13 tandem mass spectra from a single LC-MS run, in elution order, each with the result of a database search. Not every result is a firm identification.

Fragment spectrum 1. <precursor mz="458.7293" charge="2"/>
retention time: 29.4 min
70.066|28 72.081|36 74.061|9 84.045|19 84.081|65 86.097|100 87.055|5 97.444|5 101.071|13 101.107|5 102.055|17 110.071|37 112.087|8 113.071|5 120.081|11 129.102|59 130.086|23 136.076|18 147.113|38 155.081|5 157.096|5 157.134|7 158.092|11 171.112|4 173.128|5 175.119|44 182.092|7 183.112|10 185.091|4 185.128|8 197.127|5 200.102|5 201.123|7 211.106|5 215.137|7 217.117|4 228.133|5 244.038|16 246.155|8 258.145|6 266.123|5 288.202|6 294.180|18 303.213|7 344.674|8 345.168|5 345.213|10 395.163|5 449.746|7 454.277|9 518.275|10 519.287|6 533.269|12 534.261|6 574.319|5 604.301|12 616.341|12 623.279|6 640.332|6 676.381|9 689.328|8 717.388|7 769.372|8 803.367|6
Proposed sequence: LNHQ(deam)EFK
Confidence in the match: tentative, 60%
Next best: LN(deam)HQEFK, doubtful, 20%; anything else, doubtful, 20%
The peaks do not settle the modification site.
Organism: Mus musculus | Neutral mass: 915.444 Da
Labelled peaks for the leading candidate: 84.045 -> Imm-E-H2O, 84.081 -> Imm-K-NH3, 86.097 -> Imm-L/I, 87.055 -> Imm-N, 101.107 -> Imm-K, 102.055 -> Imm-E, 110.071 -> Imm-H, 120.081 -> Imm-F, 129.102 -> y1-H2O, 130.086 -> y1-NH3, 147.113 -> y1, 211.106 -> b2-NH3, 228.133 -> b2, 294.180 -> y2, 345.168 -> y5^2, 534.261 -> y4-H2O, 623.279 -> b5, 689.328 -> y5, 803.367 -> y6

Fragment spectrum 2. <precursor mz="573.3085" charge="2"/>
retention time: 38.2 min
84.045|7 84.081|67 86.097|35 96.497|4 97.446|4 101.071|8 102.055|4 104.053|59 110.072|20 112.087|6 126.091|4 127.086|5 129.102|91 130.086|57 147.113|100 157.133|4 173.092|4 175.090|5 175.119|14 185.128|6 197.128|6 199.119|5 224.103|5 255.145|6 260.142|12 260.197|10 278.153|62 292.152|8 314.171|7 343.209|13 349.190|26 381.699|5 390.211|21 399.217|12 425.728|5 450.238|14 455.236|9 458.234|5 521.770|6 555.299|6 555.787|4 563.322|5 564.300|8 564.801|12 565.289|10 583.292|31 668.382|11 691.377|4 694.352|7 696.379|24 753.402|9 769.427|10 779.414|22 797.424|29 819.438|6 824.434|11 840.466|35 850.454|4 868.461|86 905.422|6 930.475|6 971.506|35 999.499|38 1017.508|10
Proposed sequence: (ac)-RQQQLTAMK
Confidence in the match: fairly confident, 85%
Next best: anything else, doubtful, 15%
Matched intensity: 83% | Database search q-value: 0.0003 | Neutral mass: 1144.602 Da
Labelled peaks: 84.045 -> Imm-Q-NH3, 84.081 -> Imm-K-NH3, 86.097 -> Imm-L/I, 101.071 -> Imm-Q, 104.053 -> Imm-M, 112.087 -> Imm-R-NH3, 129.102 -> y1-H2O, 130.086 -> y1-NH3, 147.113 -> y1, 173.092 -> TA internal, 199.119 -> b1, 260.142 -> y2-H2O, 278.153 -> y2, 292.152 -> b4^2, 349.190 -> y3, 390.211 -> b6-H2O^2, 399.217 -> b6^2, 425.728 -> b7-H2O^2, 450.238 -> y4, 455.236 -> b3, 555.299 -> a4, 563.322 -> y5, 564.300 -> prec-H2O^2, 583.292 -> b4, 668.382 -> a5, 691.377 -> y6, 696.379 -> b5, 769.427 -> a6, 779.414 -> b6-H2O, 797.424 -> b6, 819.438 -> y7, 840.466 -> a7, 850.454 -> b7-H2O, 868.461 -> b7, 930.475 -> y8-NH3, 971.506 -> a8, 999.499 -> b8

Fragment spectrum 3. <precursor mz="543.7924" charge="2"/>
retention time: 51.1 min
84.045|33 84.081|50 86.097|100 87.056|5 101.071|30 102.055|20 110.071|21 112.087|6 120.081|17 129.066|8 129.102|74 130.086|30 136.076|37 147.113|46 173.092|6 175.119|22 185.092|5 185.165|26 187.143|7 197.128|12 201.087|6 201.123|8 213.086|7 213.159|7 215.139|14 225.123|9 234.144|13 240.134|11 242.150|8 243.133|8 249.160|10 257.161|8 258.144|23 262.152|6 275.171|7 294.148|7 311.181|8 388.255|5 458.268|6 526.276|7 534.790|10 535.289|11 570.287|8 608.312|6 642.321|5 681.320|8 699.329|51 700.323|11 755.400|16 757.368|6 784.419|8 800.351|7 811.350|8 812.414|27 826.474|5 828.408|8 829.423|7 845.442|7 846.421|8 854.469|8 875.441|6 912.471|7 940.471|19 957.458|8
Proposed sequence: (ac)-ERELELQK
Confidence in the match: doubtful, 25%
Next best: anything else, leaning, 75%
Neutral mass: 1085.570 Da
Labelled peaks: 84.045 -> Imm-E-H2O, 84.081 -> Imm-K-NH3, 86.097 -> Imm-L/I, 101.071 -> Imm-Q, 102.055 -> Imm-E, 112.087 -> Imm-R-NH3, 129.102 -> y1-H2O, 130.086 -> y1-NH3, 147.113 -> y1, 257.161 -> y2-H2O, 258.144 -> y2-NH3, 275.171 -> y2, 388.255 -> y3, 458.268 -> y7^2, 534.790 -> prec-H2O^2, 535.289 -> prec-H2O^2 isotope, 570.287 -> b4, 681.320 -> b5-H2O, 699.329 -> b5, 784.419 -> a6, 812.414 -> b6, 912.471 -> a7, 940.471 -> b7

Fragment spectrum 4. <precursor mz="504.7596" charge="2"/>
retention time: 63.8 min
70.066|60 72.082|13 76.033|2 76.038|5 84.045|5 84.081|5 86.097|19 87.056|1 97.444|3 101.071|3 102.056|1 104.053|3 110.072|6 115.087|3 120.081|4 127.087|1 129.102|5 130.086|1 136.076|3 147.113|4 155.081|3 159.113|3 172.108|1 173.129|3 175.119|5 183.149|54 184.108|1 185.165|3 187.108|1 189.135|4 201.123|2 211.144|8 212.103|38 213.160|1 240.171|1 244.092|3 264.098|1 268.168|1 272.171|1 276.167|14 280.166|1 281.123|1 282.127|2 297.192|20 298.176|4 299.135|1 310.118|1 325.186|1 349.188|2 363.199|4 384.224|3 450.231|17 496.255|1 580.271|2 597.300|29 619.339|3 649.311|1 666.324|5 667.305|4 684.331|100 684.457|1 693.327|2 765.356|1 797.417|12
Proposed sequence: GGPISFSSSR(me)
Confidence in the match: fairly confident, 90%
Next best: -
Matched intensity: 80% | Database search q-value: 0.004 | Organism: Mus musculus | Neutral mass: 1007.505 Da
Labelled peaks: 70.066 -> Imm-P, 86.097 -> Imm-L/I, 87.056 -> a2, 120.081 -> Imm-F, 127.087 -> GP-CO internal, 155.081 -> GP internal, 172.108 -> y1-NH3, 173.129 -> IS-CO internal, 183.149 -> PI-CO internal, 184.108 -> a3, 189.135 -> y1, 201.123 -> IS internal, 211.144 -> PI internal, 212.103 -> b3, 268.168 -> GPI internal, 276.167 -> y2, 280.166 -> PIS-H2O internal, 297.192 -> a4, 298.176 -> PIS internal, 325.186 -> b4, 363.199 -> y3, 450.231 -> y4, 580.271 -> y5-NH3, 597.300 -> y5, 666.324 -> y6-H2O, 667.305 -> y6-NH3, 684.331 -> y6, 797.417 -> y7

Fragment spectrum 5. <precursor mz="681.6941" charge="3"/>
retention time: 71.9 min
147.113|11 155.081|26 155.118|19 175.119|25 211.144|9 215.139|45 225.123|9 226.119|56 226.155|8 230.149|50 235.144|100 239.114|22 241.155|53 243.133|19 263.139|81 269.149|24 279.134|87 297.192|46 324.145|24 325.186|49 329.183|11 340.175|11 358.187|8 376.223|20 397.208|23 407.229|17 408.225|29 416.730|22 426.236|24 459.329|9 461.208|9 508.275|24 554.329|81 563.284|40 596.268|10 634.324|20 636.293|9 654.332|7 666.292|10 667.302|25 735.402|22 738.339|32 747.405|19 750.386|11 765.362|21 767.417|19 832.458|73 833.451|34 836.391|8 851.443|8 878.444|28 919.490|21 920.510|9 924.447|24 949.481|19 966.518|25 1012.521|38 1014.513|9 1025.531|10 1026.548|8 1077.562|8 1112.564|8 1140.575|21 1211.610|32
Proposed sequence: VYIVTHGGGQQAPGAVTKPY
Confidence in the match: fairly confident, 90%
Next best: -
Matched intensity: 46% | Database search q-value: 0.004 | Organism: Mus musculus | Neutral mass: 2042.060 Da
Labelled peaks: 226.119 -> APG internal, 235.144 -> a2, 263.139 -> b2, 279.134 -> y2, 325.186 -> PGAV internal, 329.183 -> GAVT internal, 376.223 -> b3, 407.229 -> y3, 416.730 -> y8^2, 426.236 -> PGAVT internal, 508.275 -> y4, 554.329 -> PGAVTK internal, 735.402 -> y7, 832.458 -> y8, 1012.521 -> b10, 1014.513 -> y10-NH3, 1140.575 -> b11, 1211.610 -> b12

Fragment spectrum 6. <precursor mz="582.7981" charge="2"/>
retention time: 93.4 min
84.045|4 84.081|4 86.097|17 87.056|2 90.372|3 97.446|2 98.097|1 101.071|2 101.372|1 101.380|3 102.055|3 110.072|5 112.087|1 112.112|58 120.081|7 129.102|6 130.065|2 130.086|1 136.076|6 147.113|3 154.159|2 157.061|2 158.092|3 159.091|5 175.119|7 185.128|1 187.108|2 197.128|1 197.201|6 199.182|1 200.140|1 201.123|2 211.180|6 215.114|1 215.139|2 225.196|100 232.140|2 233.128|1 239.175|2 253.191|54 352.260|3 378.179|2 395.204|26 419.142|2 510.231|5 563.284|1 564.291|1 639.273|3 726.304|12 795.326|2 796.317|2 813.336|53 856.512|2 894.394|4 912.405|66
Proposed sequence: (+26)-LLVSSEDYGR
Confidence in the match: fairly confident, 85%
Next best: anything else, doubtful, 15%
Matched intensity: 85% | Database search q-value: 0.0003 | Organism: Mus musculus | Neutral mass: 1163.582 Da
Labelled peaks: 84.045 -> Imm-E-H2O, 86.097 -> Imm-L/I, 102.055 -> Imm-E, 112.087 -> Imm-R-NH3, 112.112 -> a1, 136.076 -> Imm-Y, 158.092 -> y1-NH3, 175.119 -> y1, 187.108 -> VS internal, 215.114 -> y2-NH3, 225.196 -> a2, 232.140 -> y2, 253.191 -> b2, 352.260 -> b3, 378.179 -> y3-NH3, 395.204 -> y3, 419.142 -> SSED internal, 510.231 -> y4, 639.273 -> y5, 726.304 -> y6, 795.326 -> y7-H2O, 796.317 -> y7-NH3, 813.336 -> y7, 894.394 -> y8-H2O, 912.405 -> y8

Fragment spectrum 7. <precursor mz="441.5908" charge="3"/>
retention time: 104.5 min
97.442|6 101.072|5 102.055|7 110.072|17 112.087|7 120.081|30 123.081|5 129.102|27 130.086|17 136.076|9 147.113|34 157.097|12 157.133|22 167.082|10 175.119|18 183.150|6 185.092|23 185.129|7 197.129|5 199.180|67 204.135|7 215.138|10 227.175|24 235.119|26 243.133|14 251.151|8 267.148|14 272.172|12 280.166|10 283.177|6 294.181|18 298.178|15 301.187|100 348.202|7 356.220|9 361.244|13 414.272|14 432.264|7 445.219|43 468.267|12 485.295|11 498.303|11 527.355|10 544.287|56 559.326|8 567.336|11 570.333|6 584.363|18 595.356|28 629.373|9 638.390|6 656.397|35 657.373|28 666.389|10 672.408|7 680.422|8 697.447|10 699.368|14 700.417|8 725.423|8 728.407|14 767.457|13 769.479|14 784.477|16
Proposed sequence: (+26)-RFDVLAPHLTK
Confidence in the match: leaning, 75%
Next best: anything else, doubtful, 25%
Neutral mass: 1321.751 Da
Labelled peaks: 110.072 -> Imm-H, 112.087 -> Imm-R-NH3, 120.081 -> Imm-F, 129.102 -> y1-H2O, 130.086 -> y1-NH3, 147.113 -> y1, 298.178 -> y5^2, 348.202 -> PHL internal, 361.244 -> y3, 445.219 -> b3, 498.303 -> y4, 544.287 -> b4, 595.356 -> y5, 629.373 -> a5, 657.373 -> b5, 666.389 -> y6, 700.417 -> a6, 728.407 -> b6

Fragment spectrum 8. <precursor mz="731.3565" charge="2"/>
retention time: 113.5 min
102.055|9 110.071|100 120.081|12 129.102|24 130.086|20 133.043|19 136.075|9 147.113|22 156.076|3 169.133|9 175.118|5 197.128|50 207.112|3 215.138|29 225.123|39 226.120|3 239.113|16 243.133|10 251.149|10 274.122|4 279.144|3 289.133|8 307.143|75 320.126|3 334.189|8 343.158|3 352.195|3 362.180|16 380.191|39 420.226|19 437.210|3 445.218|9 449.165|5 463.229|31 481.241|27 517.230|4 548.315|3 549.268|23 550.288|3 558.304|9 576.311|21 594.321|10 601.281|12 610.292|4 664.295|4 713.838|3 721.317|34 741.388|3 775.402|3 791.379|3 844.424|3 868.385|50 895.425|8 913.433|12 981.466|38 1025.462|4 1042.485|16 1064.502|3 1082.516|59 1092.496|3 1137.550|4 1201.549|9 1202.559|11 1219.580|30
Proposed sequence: (ac)-SLHTLFGDELC(cam)K
Confidence in the match: fairly confident, 90%
Next best: -
Matched intensity: 84% | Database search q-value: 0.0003 | Organism: Bos taurus | Neutral mass: 1460.698 Da
Labelled peaks: 102.055 -> a1, 110.071 -> Imm-H, 120.081 -> Imm-F, 129.102 -> y1-H2O, 130.086 -> y1-NH3, 133.043 -> Imm-C(cam), 147.113 -> y1, 215.138 -> a2, 225.123 -> b2-H2O, 239.113 -> HT internal, 243.133 -> b2, 251.149 -> LH internal, 274.122 -> LC(cam) internal, 289.133 -> y2-H2O, 307.143 -> y2, 320.126 -> FGD internal, 352.195 -> a3, 362.180 -> b3-H2O, 380.191 -> b3, 420.226 -> y3, 449.165 -> FGDE internal, 463.229 -> b4-H2O, 481.241 -> b4, 549.268 -> y4, 576.311 -> b5-H2O, 594.321 -> b5, 601.281 -> y10-H2O^2, 610.292 -> y10^2, 664.295 -> y5, 721.317 -> y6, 741.388 -> b6, 868.385 -> y7, 895.425 -> b8-H2O, 913.433 -> b8, 981.466 -> y8, 1042.485 -> b9, 1064.502 -> y9-H2O, 1082.516 -> y9, 1137.550 -> b10-H2O, 1219.580 -> y10

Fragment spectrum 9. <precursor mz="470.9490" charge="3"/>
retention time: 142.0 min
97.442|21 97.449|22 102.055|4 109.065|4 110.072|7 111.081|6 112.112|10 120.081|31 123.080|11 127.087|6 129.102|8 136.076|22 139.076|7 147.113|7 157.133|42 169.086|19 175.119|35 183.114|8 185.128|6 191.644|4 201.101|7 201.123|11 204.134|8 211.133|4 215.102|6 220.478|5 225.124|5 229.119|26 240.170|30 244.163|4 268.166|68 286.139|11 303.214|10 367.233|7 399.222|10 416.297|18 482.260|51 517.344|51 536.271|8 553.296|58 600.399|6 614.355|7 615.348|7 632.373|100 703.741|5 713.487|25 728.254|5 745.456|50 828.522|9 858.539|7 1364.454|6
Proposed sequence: (+26)-LQVDALIDTIKR
Confidence in the match: fairly confident, 90%
Next best: -
Matched intensity: 69% | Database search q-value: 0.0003 | Organism: Mus musculus | Neutral mass: 1409.825 Da
Labelled peaks: 112.112 -> a1, 157.133 -> AL-CO internal, 175.119 -> y1, 185.128 -> AL internal, 201.123 -> ID-CO internal, 215.102 -> VD internal, 229.119 -> ID internal, 240.170 -> a2, 268.166 -> b2, 286.139 -> VDA internal, 303.214 -> y2, 367.233 -> b3, 399.222 -> VDAL internal, 416.297 -> y3, 482.260 -> b4, 517.344 -> y4, 536.271 -> b5-NH3, 553.296 -> b5, 614.355 -> y5-H2O, 615.348 -> y5-NH3, 632.373 -> y5, 745.456 -> y6, 858.539 -> y7

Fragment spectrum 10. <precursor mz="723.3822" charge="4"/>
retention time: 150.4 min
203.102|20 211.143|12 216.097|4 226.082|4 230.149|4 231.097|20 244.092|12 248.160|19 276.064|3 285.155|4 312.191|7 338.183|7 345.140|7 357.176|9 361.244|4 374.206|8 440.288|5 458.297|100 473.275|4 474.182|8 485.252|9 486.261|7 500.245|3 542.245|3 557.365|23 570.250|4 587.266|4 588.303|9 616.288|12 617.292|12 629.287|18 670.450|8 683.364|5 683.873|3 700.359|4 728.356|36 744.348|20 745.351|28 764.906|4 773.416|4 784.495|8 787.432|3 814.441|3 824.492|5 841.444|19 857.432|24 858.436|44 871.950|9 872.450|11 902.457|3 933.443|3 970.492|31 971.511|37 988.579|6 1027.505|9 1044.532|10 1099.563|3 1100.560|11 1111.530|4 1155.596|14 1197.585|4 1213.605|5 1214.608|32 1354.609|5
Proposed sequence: (ac)-SRDVEVLEGKPIYVDC(cam)FGNLVPLTK
Confidence in the match: leaning, 80%
Next best: anything else, doubtful, 20%
Neutral mass: 2889.500 Da
Labelled peaks: 211.143 -> PI internal, 230.149 -> y2-H2O, 248.160 -> y2, 276.064 -> DC(cam) internal, 285.155 -> GNL internal, 312.191 -> PLT internal, 361.244 -> y3, 374.206 -> PIY internal, 440.288 -> y4-H2O, 458.297 -> y4, 473.275 -> PIYV internal, 500.245 -> b4, 557.365 -> y5, 588.303 -> PIYVD internal, 629.287 -> b5, 670.450 -> y6, 683.364 -> b12^2, 700.359 -> a6, 728.356 -> b6, 764.906 -> b13^2, 784.495 -> y7, 814.441 -> b14^2, 824.492 -> y8-NH3, 841.444 -> b7, 871.950 -> b15^2, 872.450 -> b15^2 isotope, 970.492 -> b8, 988.579 -> y9, 1027.505 -> b9, 1155.596 -> b10

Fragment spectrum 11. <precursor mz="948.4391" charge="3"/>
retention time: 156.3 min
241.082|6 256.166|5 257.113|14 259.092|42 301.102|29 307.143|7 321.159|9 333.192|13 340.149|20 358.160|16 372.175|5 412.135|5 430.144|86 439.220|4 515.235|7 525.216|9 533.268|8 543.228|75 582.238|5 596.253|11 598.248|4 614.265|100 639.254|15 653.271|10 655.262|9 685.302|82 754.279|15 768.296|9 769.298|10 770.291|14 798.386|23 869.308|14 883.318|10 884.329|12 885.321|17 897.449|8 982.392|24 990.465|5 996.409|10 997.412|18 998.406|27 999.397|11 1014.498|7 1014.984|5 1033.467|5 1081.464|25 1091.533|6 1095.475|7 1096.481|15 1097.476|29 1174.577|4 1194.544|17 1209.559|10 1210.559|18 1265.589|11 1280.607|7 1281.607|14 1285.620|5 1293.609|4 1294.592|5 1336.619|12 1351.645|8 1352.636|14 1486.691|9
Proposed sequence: (ac)-VDTVNNMADELINSGHSDAATIAEWK
Confidence in the match: tentative, 40%
Next best: anything else, tentative, 60%
Neutral mass: 2842.295 Da
Labelled peaks: 257.113 -> b2, 333.192 -> y2, 340.149 -> b3-H2O, 358.160 -> b3, 439.220 -> b4-H2O, 533.268 -> y4, 685.302 -> b6, 1014.498 -> y19^2, 1091.533 -> y10, 1285.620 -> y12, 1486.691 -> y14

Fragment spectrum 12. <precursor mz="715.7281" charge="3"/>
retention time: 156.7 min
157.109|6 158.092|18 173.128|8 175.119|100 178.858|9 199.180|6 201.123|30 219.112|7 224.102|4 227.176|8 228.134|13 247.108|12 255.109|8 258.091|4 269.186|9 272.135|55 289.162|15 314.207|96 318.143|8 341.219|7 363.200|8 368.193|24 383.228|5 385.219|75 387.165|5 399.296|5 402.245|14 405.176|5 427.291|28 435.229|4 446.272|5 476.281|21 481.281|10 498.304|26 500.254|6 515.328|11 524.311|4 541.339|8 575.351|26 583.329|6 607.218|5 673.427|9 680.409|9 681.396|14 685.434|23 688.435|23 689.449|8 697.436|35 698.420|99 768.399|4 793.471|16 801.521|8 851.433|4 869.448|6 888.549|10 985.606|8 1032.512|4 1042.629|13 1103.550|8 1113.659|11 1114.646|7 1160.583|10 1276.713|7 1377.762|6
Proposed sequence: (+26)-YGASLLHTYAGPSLLVLSTR
Confidence in the match: fairly confident, 85%
Next best: anything else, doubtful, 15%
Matched intensity: 42% | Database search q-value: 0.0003 | Organism: Mus musculus | Neutral mass: 2144.162 Da
Labelled peaks: 157.109 -> y1-H2O, 158.092 -> y1-NH3, 175.119 -> y1, 219.112 -> a2, 247.108 -> b2, 314.207 -> SLL internal, 318.143 -> b3, 363.200 -> y3, 387.165 -> b4-H2O, 405.176 -> b4, 435.229 -> b8^2, 476.281 -> y4, 500.254 -> b5-H2O, 575.351 -> y5, 688.435 -> y6, 768.399 -> b7, 801.521 -> y7, 851.433 -> b8-H2O, 869.448 -> b8, 888.549 -> y8, 985.606 -> y9, 1032.512 -> b9, 1042.629 -> y10, 1103.550 -> b10, 1113.659 -> y11, 1160.583 -> b11, 1276.713 -> y12, 1377.762 -> y13

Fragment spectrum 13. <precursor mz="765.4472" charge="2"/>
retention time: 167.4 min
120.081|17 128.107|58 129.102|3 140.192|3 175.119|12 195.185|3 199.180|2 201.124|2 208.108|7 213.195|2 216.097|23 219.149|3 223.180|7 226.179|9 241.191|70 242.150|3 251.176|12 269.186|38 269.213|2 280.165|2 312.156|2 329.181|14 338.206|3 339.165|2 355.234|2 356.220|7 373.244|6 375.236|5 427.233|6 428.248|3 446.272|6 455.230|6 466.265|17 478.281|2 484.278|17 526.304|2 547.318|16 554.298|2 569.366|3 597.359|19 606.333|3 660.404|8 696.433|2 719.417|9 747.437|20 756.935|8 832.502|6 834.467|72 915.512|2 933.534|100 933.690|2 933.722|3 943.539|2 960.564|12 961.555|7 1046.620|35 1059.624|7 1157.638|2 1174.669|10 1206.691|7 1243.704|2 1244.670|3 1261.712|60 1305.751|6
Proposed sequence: (ac)-LISQIVSSITASLR
Confidence in the match: leaning, 65%
Next best: anything else, doubtful, 35%
Neutral mass: 1528.880 Da
Labelled peaks: 128.107 -> a1, 175.119 -> y1, 201.124 -> IS internal, 216.097 -> SQ internal, 241.191 -> a2, 242.150 -> QI internal, 251.176 -> b2-H2O, 269.186 -> b2, 329.181 -> ISQ internal, 338.206 -> b3-H2O, 356.220 -> b3, 375.236 -> y3, 428.248 -> SQIV internal, 446.272 -> y4, 466.265 -> b4-H2O, 484.278 -> b4, 547.318 -> y5, 569.366 -> a5, 597.359 -> b5, 660.404 -> y6, 696.433 -> b6, 747.437 -> y7, 756.935 -> prec-NH3^2, 834.467 -> y8, 933.534 -> y9, 1046.620 -> y10, 1157.638 -> y11-NH3, 1174.669 -> y11, 1243.704 -> y12-H2O, 1244.670 -> y12-NH3, 1261.712 -> y12

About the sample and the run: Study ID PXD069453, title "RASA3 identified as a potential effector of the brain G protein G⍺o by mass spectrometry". Taxon: Mus musculus. The study asks whether activated Gαo directly binds effector proteins in the brain. Gαo complexes were immunopurified from mouse brain lysates pretreated with GDP or GTPγS, with control IgG immunoprecipitations as negative controls, in triplicate, and analysed by LC-MS/MS to find proteins enriched with active Gαo. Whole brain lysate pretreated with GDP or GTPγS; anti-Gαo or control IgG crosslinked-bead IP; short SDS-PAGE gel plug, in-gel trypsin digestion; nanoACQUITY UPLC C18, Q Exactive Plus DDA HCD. Sample conditions: material: whole brain lysate immunoprecipitate; treatment: control IgG IP; extract: gel plug in-gel tryptic digest. Digestion was done with trypsin. Fragment spectra were generated by HCD and measured on Q Exactive Plus.